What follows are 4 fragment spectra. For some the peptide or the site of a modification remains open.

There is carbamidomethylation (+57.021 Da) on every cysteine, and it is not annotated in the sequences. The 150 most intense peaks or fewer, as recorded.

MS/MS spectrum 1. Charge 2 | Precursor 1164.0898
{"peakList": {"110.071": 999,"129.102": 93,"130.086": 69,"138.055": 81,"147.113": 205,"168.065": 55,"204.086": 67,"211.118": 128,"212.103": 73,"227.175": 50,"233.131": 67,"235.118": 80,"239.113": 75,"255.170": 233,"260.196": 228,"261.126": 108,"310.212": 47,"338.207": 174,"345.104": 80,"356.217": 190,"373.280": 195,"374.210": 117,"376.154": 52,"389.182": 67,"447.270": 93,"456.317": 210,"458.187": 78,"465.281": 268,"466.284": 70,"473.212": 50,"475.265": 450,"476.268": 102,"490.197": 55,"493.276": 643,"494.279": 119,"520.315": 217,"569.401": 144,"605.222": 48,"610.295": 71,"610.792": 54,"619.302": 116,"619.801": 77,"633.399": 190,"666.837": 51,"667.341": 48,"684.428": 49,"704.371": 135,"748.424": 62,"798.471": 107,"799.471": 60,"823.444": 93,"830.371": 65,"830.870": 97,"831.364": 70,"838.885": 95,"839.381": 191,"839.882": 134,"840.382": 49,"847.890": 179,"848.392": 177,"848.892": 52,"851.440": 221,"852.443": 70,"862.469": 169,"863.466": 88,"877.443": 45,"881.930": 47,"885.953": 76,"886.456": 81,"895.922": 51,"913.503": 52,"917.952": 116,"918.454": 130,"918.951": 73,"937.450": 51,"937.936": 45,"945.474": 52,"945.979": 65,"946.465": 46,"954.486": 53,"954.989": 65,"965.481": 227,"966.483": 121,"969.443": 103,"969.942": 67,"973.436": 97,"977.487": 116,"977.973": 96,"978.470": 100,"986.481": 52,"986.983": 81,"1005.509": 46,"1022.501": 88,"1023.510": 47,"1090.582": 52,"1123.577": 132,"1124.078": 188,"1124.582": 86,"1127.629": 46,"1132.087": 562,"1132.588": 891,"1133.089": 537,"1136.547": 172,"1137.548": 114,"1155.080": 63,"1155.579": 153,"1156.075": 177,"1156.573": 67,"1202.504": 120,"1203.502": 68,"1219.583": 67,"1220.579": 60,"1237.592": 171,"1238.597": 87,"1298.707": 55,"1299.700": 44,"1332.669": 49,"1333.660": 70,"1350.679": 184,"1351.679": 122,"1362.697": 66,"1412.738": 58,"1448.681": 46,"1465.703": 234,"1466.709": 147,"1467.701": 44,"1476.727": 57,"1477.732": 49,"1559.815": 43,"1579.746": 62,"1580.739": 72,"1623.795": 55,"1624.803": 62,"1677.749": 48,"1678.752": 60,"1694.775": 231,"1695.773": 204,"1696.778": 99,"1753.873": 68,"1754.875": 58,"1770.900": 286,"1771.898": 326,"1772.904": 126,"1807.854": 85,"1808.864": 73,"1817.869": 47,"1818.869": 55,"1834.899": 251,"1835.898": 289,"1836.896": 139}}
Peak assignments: 147.113 (y1), 260.196 (y2), 373.280 (y3), 520.315 (y4), 633.399 (y5), 748.424 (y6), 862.469 (y7), 977.487 (y8), 1090.582 (y9), 1362.697 (y12), 1476.727 (y13), 1623.795 (y14), 1834.899 (y16), 917.952 (y16 2+), 986.481 (y17 2+), 227.175 (b2), 356.217 (b3), 493.276 (b4), 704.371 (b6), 851.440 (b7), 965.481 (b8), 1022.501 (b9), 1136.547 (b10), 1237.592 (b11), 619.302 (b11 2+), 1350.679 (b12), 1465.703 (b13), 1579.746 (b14), 1694.775 (b15), 847.890 (b15 2+), 1807.854 (b16), 129.102 (y1-H2O), 130.086 (y1-NH3), 456.317 (y4-CH4SO), 569.401 (y5-CH4SO), 684.428 (y6-CH4SO), 798.471 (y7-CH4SO), 913.503 (y8-CH4SO), 1127.629 (y10-CH4SO), 1412.738 (y13-CH4SO), 1770.900 (y16-CH4SO), 1817.869 (y16-NH3), 885.953 (y16-CH4SO 2+), 954.486 (y17-CH4SO 2+), 977.973 (y17-NH3 2+), 338.207 (b3-H2O), 475.265 (b4-H2O), 1219.583 (b11-H2O), 610.295 (b11-H2O 2+), 1332.669 (b12-H2O), 1333.660 (b12-NH3), 666.837 (b12-H2O 2+), 1448.681 (b13-NH3), 1677.749 (b15-NH3), 838.885 (b15-H2O 2+), 839.381 (b15-NH3 2+), 895.922 (b16-NH3 2+), 969.443 (b17-NH3 2+), 465.281 (a4), 823.444 (a7), 1132.087 (prec-CH4SO 2+), 1155.080 (prec-H2O 2+), 1155.579 (prec-NH3 2+), 212.103 (int(PN)), 233.131 (int(IM[Oxidation]-CO)), 235.118 (int(HP)), 261.126 (int(IM[Oxidation])), 345.104 (int(DND)), 374.210 (int(IM[Oxidation]L)), 376.154 (int(DIM[Oxidation])), 458.187 (int(LDND)), 473.212 (int(PNFN)), 490.197 (int(NDIM[Oxidation])), 110.071 (immonium H), 466.284 (a4 isotope), 476.268 (b4-H2O isotope), 494.279 (b4 isotope), 610.792 (b11-H2O 2+ isotope), 619.801 (b11 2+ isotope), 667.341 (b12-H2O 2+ isotope), 799.471 (y7-CH4SO isotope), 839.882 (b15-NH3 2+ isotope), 840.382 (b15-NH3 2+ 2nd isotope), 848.392 (b15 2+ isotope), 848.892 (b15 2+ 2nd isotope), 852.443 (b7 isotope), 863.466 (y7 isotope), 886.456 (y16-CH4SO 2+ isotope), 918.454 (y16 2+ isotope), 918.951 (y16 2+ 2nd isotope), 954.989 (y17-CH4SO 2+ isotope), 966.483 (b8 isotope), 969.942 (b17-NH3 2+ isotope), 978.470 (y17-NH3 2+ isotope), 986.983 (y17 2+ isotope), 1023.510 (b9 isotope), 1132.588 (prec-CH4SO 2+ isotope), 1133.089 (prec-CH4SO 2+ 2nd isotope), 1137.548 (b10 isotope), 1156.075 (prec-NH3 2+ isotope), 1156.573 (prec-NH3 2+ 2nd isotope), 1220.579 (b11-H2O isotope), 1238.597 (b11 isotope), 1351.679 (b12 isotope), 1466.709 (b13 isotope), 1467.701 (b13 2nd isotope), 1477.732 (y13 isotope), 1580.739 (b14 isotope), 1624.803 (y14 isotope), 1678.752 (b15-NH3 isotope), 1695.773 (b15 isotope), 1696.778 (b15 2nd isotope), 1771.898 (y16-CH4SO isotope), 1772.904 (y16-CH4SO 2nd isotope), 1808.864 (b16 isotope), 1818.869 (y16-NH3 isotope), 1835.898 (y16 isotope), 1836.896 (y16 2nd isotope)
Proposed sequence: IIT[Formyl]HPNFNGNTLDNDIM[Oxidation]LIK
Confidence: moderate
Also possible: [Formyl]-IITHPNFNGNTLDNDIM[Oxidation]LIK (very weak)
Same sequence; the site is what is uncertain.
Observed mass: 2326.165 Da

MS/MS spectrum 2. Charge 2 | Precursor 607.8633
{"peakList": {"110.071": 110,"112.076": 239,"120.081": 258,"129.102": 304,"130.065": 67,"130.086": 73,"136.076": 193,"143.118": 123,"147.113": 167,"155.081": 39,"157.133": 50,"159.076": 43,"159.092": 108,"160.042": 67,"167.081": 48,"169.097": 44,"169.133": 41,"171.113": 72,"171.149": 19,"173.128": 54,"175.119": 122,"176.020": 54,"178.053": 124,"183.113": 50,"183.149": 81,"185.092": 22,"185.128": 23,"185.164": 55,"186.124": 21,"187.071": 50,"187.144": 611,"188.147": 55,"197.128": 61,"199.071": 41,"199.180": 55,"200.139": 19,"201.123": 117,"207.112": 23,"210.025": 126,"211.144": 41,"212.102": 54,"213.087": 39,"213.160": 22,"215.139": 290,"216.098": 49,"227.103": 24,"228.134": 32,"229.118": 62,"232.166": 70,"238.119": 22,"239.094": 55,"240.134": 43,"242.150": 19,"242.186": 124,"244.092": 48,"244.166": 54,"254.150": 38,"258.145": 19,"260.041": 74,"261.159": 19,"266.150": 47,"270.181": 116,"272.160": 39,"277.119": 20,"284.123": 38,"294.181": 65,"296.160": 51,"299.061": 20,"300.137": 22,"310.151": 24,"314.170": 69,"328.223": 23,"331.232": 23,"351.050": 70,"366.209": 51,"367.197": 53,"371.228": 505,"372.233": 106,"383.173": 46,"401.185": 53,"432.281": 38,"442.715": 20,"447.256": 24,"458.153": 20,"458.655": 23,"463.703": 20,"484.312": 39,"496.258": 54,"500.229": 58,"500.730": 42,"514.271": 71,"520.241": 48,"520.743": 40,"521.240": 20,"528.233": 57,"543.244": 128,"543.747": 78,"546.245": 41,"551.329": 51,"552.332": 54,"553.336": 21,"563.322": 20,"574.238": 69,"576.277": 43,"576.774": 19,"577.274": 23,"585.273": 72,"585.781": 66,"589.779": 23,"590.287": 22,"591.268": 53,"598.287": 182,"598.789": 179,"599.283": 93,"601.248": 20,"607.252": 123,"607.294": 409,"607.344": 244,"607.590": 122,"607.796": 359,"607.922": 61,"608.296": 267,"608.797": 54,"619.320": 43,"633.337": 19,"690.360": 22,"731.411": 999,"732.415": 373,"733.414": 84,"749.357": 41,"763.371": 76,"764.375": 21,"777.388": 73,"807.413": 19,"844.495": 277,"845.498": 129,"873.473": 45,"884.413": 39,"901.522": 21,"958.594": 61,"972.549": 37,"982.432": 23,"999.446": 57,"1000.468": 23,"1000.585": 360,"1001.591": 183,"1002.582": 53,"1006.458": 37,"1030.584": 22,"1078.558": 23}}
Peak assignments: 147.113 (y1), 331.232 (y3), 432.281 (y4), 563.322 (y5), 731.411 (y7), 366.209 (y7 2+), 844.495 (y8), 1000.585 (y9), 215.139 (b2), 371.228 (b3), 484.312 (b4), 129.102 (y1-H2O), 130.086 (y1-NH3), 200.139 (y2-H2O), 201.123 (y2-NH3), 197.128 (b2-H2O), 187.144 (a2), 300.137 (int(PAM)), 401.185 (int(PAMT)), 514.271 (int(PAMTI)), 188.147 (a2 isotope), 372.233 (b3 isotope), 732.415 (y7 isotope), 733.414 (y7 2nd isotope), 845.498 (y8 isotope), 1001.591 (y9 isotope)
Proposed sequence: TLK[Formyl]IPAMTIAK
Confidence: strong
Also possible: -
Observed mass: 1213.712 Da
Residues whose order the peaks leave open: T1-L2, P5-A6, I9-A10

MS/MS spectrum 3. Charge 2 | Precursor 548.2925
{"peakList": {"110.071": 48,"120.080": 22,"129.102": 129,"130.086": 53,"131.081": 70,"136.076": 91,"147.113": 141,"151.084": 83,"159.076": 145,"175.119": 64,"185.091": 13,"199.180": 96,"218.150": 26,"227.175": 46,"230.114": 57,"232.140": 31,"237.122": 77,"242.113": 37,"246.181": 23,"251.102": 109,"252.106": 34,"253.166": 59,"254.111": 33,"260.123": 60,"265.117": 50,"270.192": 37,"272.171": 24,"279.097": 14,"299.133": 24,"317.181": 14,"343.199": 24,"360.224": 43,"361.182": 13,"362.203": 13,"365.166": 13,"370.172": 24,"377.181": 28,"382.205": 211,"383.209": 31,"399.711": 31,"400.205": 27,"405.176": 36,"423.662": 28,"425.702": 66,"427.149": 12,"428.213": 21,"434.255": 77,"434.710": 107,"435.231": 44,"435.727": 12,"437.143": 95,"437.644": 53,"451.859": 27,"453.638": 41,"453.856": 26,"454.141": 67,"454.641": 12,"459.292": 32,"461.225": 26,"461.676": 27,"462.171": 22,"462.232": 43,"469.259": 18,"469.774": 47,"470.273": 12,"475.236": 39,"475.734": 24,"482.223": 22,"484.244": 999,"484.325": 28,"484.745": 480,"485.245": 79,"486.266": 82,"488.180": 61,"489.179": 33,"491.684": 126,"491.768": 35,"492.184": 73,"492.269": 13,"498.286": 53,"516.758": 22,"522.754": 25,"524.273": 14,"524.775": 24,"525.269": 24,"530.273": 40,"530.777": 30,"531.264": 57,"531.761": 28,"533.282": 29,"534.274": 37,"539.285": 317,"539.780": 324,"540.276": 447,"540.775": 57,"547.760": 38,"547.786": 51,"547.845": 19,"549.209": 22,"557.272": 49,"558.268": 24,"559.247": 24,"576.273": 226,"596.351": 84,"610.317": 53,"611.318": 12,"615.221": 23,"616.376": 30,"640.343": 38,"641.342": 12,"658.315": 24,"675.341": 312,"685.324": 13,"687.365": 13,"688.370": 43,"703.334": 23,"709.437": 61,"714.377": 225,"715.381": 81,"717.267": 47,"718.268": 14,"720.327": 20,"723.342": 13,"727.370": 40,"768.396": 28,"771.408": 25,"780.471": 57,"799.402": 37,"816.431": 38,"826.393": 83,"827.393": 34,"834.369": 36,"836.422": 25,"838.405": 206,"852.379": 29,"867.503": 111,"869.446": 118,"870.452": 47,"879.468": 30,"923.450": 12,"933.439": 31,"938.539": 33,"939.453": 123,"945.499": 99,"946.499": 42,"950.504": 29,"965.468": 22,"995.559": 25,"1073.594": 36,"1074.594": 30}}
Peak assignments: 147.113 (y1), 246.181 (y2), 360.224 (y3), 610.317 (y5), 826.393 (y7), 270.192 (b2), 486.266 (b4), 425.702 (b7 2+), 475.236 (b8 2+), 129.102 (y1-H2O), 130.086 (y1-NH3), 343.199 (y3-NH3), 361.182 (y6-H2O 2+), 965.468 (y8-NH3), 253.166 (b2-NH3), 539.285 (prec-H2O 2+), 539.780 (prec-NH3 2+), 475.734 (b8 2+ isotope), 611.318 (y5 isotope), 827.393 (y7 isotope)
Proposed sequence: LRSEIDNVK with a sodium ion in place of a proton (+21.982 Da); the site is not settled
Confidence: weak
Also possible: -
Observed mass: 1094.570 Da

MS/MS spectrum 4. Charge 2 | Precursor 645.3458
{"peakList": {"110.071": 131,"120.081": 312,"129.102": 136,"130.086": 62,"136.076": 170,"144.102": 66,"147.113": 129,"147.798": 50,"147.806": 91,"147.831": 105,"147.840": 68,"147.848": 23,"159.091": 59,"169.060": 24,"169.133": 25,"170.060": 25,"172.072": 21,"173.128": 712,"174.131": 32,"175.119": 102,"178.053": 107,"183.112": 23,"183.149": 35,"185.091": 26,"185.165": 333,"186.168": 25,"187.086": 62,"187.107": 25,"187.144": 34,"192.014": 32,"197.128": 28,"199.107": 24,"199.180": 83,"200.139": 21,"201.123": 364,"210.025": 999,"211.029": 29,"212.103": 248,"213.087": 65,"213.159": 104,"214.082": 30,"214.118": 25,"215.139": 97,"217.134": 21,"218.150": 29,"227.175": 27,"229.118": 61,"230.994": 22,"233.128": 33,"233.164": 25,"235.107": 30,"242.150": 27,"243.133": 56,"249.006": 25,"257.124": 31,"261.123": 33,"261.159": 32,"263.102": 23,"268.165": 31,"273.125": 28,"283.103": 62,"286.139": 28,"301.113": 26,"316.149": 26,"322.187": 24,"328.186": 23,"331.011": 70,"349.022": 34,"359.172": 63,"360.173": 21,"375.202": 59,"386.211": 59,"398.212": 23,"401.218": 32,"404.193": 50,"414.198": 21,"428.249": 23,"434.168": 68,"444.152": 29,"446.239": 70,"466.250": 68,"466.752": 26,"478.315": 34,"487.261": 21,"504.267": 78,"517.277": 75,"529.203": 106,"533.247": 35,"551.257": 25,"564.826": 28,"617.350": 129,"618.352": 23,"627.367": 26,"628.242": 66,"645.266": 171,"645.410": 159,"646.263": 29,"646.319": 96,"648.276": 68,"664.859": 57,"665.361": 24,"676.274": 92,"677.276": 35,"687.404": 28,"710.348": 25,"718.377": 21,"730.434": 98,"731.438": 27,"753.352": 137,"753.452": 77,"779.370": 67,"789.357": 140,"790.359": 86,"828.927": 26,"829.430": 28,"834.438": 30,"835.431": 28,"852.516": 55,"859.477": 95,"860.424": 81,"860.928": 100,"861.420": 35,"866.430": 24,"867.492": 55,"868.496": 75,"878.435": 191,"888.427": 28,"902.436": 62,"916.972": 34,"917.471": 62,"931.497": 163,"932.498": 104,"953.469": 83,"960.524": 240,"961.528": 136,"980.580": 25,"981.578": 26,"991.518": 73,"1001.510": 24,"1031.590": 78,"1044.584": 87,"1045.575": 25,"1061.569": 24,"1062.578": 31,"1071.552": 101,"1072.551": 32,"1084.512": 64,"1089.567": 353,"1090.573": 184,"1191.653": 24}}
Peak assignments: 147.113 (y1), 504.267 (y4), 617.350 (y5), 730.434 (y6), 859.477 (y7), 960.524 (y8), 1089.567 (y9), 201.123 (b2), 129.102 (y1-H2O), 130.086 (y1-NH3), 1071.552 (y9-H2O), 183.112 (b2-H2O), 173.128 (a2), 174.131 (a2 isotope), 618.352 (y5 isotope), 731.438 (y6 isotope), 961.528 (y8 isotope), 1072.551 (y9-H2O isotope), 1090.573 (y9 isotope)
Proposed sequence: SLETEILES[Formyl]LK
Confidence: strong
Also possible: -
Observed mass: 1288.677 Da
Residues whose order the peaks leave open: S1-L2, E8-L10

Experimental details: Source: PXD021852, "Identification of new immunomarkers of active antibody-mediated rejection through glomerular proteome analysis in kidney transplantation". The sample was taken from Homo sapiens. Glomeruli were laser-microdissected from formalin-fixed kidney allograft biopsies to characterise the glomerular proteome of active and chronic active antibody-mediated rejection compared with stable graft controls. Each biopsy was analysed in duplicate by label-free proteomics. The sample was digested using trypsin. The mass spectrometer used for acquisition was Orbitrap Fusion Lumos.